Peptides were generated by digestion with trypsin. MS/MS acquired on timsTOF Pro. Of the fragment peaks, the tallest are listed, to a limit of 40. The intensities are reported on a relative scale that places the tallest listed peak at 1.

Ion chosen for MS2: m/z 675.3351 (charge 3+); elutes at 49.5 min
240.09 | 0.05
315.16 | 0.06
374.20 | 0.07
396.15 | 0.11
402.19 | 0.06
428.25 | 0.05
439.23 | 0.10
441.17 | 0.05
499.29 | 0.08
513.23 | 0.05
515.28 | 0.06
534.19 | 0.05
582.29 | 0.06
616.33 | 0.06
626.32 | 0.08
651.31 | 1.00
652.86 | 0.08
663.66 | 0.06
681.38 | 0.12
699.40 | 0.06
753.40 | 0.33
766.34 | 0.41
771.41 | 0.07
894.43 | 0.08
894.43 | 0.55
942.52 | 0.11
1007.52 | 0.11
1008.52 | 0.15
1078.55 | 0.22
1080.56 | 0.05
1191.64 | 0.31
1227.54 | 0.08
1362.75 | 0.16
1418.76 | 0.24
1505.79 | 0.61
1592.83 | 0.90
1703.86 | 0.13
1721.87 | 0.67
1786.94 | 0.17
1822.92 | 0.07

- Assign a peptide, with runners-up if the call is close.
  GGSTESSGGLLAIKDPDTYR (99%)

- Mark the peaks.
  439.23,y3
651.31,y5
766.34,y6
894.43,y7
1007.52,y8
1078.55,y9
1191.64,y10
652.86,y11(2+)
681.38,y12(2+)
1418.76,y13
1505.79,y14
753.40,y14(2+)
1592.83,y15
1721.87,y16
1822.92,y17
1703.86,y16-H2O
428.25,int AIKD

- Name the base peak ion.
  m/z: 651.31 | Ion: y5 | Description: the last 5 residues (PDTYR), charge 1+

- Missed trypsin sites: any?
  The chain stayed uncut after K14, which makes 1.

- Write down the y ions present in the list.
  y3, y5, y6, y7, y8, y9, y10, y11, y12, y13, y14, y15, y16 and y17.

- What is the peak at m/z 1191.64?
  m/z 1191.64 is identified as y10, representing the last 10 residues (LAIKDPDTYR), charge 1+.